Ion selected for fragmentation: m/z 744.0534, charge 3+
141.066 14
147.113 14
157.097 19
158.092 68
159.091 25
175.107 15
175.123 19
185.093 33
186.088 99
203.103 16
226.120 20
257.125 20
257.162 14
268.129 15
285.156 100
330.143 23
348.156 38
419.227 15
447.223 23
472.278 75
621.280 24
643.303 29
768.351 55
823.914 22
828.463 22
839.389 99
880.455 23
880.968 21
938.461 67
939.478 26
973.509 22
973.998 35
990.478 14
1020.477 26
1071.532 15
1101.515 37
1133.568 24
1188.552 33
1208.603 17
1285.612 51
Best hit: NAVWLSTIHHDQPMKPLDK
ID confidence: 99%
Modified residues: none | Chemical formula: C100H156N28O28S | Precursor error: +0.9 ppm | Matched intensity: 41% | Bond coverage: 9 of 18
Marked peaks:
147.11  y1
158.09  a2
159.09  immonium W
186.09  b2
226.12  internal-QP
257.16  a3
268.13  b3-NH3
285.16  b3
472.28  y4
823.91  y14^2
828.46  y7
880.46  y15^2
973.51  y16^2
1071.53  y9
1208.60  y10

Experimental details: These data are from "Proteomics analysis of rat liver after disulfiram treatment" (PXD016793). The sample derives from Rattus norvegicus. Recorded for this sample: strain: Sprague-Dawley; material: liver; treatment: disulfiram; dose: 100 mg/kg body weight; medium: standard diet; time: 12 weeks. Digested with trypsin. The fragmentation method was HCD, and the measurements were made on Q Exactive.